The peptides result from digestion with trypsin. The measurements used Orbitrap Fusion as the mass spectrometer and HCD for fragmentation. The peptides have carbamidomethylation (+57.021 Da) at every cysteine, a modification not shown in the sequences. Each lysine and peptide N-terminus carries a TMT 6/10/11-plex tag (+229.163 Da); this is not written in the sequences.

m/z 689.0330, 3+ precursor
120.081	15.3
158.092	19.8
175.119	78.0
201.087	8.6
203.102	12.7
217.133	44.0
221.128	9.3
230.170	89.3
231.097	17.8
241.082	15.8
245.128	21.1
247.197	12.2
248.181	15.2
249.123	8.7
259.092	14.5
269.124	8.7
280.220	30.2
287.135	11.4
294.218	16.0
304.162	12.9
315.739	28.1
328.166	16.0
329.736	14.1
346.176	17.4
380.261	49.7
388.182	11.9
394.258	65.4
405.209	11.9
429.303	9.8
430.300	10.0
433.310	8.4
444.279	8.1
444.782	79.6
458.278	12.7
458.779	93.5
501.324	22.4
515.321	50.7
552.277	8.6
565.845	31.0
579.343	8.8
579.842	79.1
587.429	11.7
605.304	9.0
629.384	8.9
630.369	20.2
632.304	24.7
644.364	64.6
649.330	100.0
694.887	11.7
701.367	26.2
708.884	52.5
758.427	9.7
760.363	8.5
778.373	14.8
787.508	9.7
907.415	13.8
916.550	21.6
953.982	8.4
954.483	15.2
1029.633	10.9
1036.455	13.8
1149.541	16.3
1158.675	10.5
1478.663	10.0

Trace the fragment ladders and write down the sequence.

The 3+ precursor ion, m/z 689.0330, has neutral mass 2064.077 Da.

Reading the y ions from the C-terminus, with water plus a proton (19.018) as the start:
y1 175.119: +156.101 = R
y2 304.162: +129.043 = E
y3 405.209: +101.047 = T
y4 552.277: +147.068 = F
y5 649.330: +97.053 = P
y6 778.373: +129.043 = E
y7 907.415: +129.042 = E
y8 1036.455: +129.040 = E
y9 1149.541: +113.086 = L/I
y? 1478.663: +329.122 = an unresolved gap
Remaining mass between the last y ion and MH+: 586.42 = K(+229.16) with the terminal +229.16

b series, N-terminal end first, starting from the mass of a proton (1.007):
b1 587.429: +586.422 = K(+229.16) with the terminal +229.16
b3 787.508: +200.079 = possibly A + E
b4 916.550: +129.042 = E
b5 1029.633: +113.083 = L/I
b6 1158.675: +129.042 = E

These singly charged ions give only part of the sequence: K[200.079 Da]ELEEEPFTER. Mass does not tell L from I, so L stands for either.

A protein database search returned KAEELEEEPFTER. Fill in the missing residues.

- AE: calculated 200.080, observed 200.079
The peptide's calculated mass is 2064.078 Da.

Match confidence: 99%
Matched peaks:
imm. F	120.081
y1-NH3	158.092
y1	175.119
AE internal	201.087
TE-CO internal	203.102
PF-CO internal	217.133
FT-CO internal	221.128
intact tag	230.170
TE internal	231.097
EE-H2O internal	241.082
PF internal	245.128
FT internal	249.123
EE internal	259.092
y2-NH3	287.135
b1++	294.218
y2	304.162
PFT-H2O internal	328.166
b2++	329.736
PFT internal	346.176
y3-NH3	388.182
b3++	394.258
y3	405.209
b4++	458.779
b5++	515.321
y4	552.277
b6++	579.842
b1	587.429
y5-NH3	632.304
b7++	644.364
y5	649.330
b8++	708.884
y6-H2O	760.363
y6	778.373
b3	787.508
y7	907.415
b4	916.550
b5	1029.633
y8	1036.455
y9	1149.541
b6	1158.675
y12	1478.663